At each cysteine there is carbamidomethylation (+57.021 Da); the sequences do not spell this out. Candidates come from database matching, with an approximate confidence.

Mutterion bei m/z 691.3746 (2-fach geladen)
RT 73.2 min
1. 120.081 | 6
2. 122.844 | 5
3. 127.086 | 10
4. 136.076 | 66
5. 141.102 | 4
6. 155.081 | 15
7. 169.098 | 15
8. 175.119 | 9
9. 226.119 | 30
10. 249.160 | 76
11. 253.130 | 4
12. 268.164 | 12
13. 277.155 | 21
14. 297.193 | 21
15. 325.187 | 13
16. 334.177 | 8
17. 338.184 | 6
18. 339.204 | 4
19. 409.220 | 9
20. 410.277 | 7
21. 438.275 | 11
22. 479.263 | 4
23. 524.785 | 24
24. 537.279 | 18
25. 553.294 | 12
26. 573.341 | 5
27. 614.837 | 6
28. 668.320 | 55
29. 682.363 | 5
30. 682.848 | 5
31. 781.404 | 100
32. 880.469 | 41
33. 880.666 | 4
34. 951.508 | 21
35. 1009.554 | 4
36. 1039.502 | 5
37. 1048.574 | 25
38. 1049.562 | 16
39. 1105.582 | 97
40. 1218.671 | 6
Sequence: YLGPAVLMQAYR (prob. 90%)
Elemental formula: C64H100N16O16S
Calculated mass: 1380.7224 Da
Bonds covered: 11 of 11
Observed mass: 1380.735 Da
Order taken from the database: none
Peak labels:
175.12	y1+
338.18	y2+
409.22	y3+
537.28	y4+
668.32	y5+
781.40	y6+
880.47	y7+
951.51	y8+
1048.57	y9+
524.79	y9++
1105.58	y10+
553.29	y10++
1218.67	y11+
277.16	b2+
334.18	b3+
249.16	a2+
682.36	precursor-H2O++
682.85	precursor-NH3++
127.09	int GP-CO
141.10	int PA-CO
155.08	int GP
169.10	int PA
226.12	int GPA
268.16	int LGP
325.19	int GPAV
339.20	int LGPA
136.08	immonium Y

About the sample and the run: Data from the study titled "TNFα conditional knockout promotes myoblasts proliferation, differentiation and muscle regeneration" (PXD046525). The biological material was derived from Mus musculus. The sample: material: primary myoblasts; genotype: floxed control (Tnf flox); time: 2 days differentiation; extract: cytoplasmic protein fraction. For digestion, trypsin was used. Instrument = Orbitrap Exploris 480; fragmentation = HCD.